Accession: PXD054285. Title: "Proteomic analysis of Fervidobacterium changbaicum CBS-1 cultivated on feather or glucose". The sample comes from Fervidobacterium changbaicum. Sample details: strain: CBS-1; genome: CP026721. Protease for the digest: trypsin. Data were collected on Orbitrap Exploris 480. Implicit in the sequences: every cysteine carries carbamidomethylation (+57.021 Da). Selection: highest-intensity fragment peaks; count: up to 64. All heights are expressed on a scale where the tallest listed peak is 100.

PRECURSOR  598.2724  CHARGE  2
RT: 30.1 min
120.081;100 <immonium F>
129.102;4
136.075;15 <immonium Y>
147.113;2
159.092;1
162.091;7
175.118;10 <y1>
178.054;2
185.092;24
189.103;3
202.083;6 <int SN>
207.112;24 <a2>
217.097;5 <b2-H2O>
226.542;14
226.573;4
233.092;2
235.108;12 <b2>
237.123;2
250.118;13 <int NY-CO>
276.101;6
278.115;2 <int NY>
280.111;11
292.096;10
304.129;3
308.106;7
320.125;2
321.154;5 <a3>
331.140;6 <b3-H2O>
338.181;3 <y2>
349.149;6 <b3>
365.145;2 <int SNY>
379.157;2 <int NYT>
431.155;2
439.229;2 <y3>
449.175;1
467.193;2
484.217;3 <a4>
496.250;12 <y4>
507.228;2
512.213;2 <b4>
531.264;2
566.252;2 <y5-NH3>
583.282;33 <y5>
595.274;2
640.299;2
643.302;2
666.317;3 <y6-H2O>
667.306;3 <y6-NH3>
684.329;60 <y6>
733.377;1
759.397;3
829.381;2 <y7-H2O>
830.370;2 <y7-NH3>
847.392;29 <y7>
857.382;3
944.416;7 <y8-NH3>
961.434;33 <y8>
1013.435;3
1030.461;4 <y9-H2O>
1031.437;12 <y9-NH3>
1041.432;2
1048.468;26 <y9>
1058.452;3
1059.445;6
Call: FSNYTSGTYR
Certainty: very strong, 99%
Modifications: none
Mass error: -0.3 ppm
Intensity explained: 76%
Protein match: Carboxypeptidase regulatory-like domain-containing protein (CBS1_04235, A0ABX5QRC4)
Residues: 719-728